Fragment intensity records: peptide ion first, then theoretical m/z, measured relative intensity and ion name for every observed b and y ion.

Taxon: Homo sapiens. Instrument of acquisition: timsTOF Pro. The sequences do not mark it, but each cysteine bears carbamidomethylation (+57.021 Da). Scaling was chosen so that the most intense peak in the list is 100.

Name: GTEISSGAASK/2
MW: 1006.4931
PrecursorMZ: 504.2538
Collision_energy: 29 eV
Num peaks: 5
433.241 72 y5
520.273 100 y6
607.305 69 y7
720.389 69 y8
849.431 57 y9

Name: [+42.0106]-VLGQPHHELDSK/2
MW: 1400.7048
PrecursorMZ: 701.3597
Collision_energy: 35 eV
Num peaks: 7
312.192 100 b3
440.250 95 b4
537.303 70 b5
865.416 74 y7
962.469 52 y8
1090.528 90 y9
1168.575 9 b10

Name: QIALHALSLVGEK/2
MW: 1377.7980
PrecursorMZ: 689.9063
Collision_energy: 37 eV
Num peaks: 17
276.155 47 y2
313.187 29 b3
333.177 95 y3
426.271 66 b4
432.245 98 y4
545.329 43 y5
563.330 54 b5
632.361 38 y6
634.367 65 b6
745.445 46 y7
747.451 39 b7
816.483 56 y8
834.483 31 b8
953.541 100 y9
1066.625 15 y10
1137.663 100 y11
1232.700 94 b12

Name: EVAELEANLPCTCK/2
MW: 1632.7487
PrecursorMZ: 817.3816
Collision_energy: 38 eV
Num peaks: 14
300.155 84 b3
307.143 52 y2
429.198 71 b4
542.282 69 b5
665.275 55 y5
742.362 61 b7
778.359 29 y6
856.405 48 b8
892.402 100 y7
963.439 36 y8
969.489 47 b9
1092.481 97 y9
1205.565 48 y10
1405.645 34 y12

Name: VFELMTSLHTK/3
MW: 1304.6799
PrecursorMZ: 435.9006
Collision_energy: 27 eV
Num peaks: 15
247.144 17 b2
248.160 14 y2
343.695 20 y6²⁺
376.187 22 b3
385.219 33 y3
489.271 12 b4
498.303 68 y4
530.279 20 y9²⁺
580.294 22 b10²⁺
585.336 45 y5
620.311 9 b5
686.383 100 y6
817.424 29 y7
930.508 22 y8
1059.550 18 y9

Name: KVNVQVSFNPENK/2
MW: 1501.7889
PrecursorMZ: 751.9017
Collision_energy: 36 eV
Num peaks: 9
487.251 100 y4
569.341 60 b5
601.294 66 y5
668.409 60 b6
835.394 28 y7
902.509 60 b8
934.463 11 y8
1062.521 64 y9
1275.633 33 y11

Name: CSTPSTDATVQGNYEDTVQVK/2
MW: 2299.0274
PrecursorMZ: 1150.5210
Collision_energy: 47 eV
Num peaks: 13
374.240 53 y3
574.356 55 y5
689.383 59 y6
749.277 100 b7
818.425 78 y7
820.314 57 b8
921.362 84 b9
981.489 47 y8
1020.430 74 b10
1148.489 60 b11
1152.553 48 y10
1280.612 10 y11
1480.728 45 y13

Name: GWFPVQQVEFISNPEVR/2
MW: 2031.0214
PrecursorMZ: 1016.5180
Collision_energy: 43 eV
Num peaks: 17
244.108 100 b2
391.176 36 b3
488.229 72 b4
500.283 79 y4
587.298 36 b5
614.326 8 y5
701.358 79 y6
814.442 31 y7
843.415 9 b7
942.483 85 b8
961.510 68 y8
1071.526 17 b9
1090.553 39 y9
1189.621 44 y10
1218.594 22 b10
1317.680 20 y11
1445.738 41 y12

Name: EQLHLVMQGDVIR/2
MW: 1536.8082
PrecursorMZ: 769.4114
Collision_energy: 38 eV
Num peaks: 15
258.108 66 b2
371.193 89 b3
387.271 98 y3
502.298 100 y4
508.251 70 b4
559.320 57 y5
621.336 19 b5
687.378 39 y6
720.404 79 b6
818.419 41 y7
851.444 27 b7
917.487 79 y8
979.503 60 b8
1030.571 44 y9
1167.630 43 y10

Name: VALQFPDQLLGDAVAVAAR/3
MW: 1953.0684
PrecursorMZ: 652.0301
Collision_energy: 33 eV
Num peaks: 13
416.262 45 y4
487.299 60 y5
559.324 50 b5
586.367 57 y6
657.404 49 y7
771.404 49 b7
772.431 43 y8
829.453 41 y9
899.462 22 b8
942.537 100 y10
1012.546 32 b9
1125.630 6 b10
1395.759 35 y14

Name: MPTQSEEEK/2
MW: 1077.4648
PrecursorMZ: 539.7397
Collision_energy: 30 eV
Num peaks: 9
276.155 32 y2
330.148 8 b3
405.198 19 y3
621.273 100 y5
674.281 67 b6
749.331 44 y6
803.324 41 b7
850.379 42 y7
947.432 68 y8

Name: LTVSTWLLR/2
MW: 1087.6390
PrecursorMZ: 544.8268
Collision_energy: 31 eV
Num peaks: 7
314.207 44 b3
401.287 47 y3
587.366 71 y4
688.414 100 y5
775.446 83 y6
874.515 39 y7
975.562 36 y8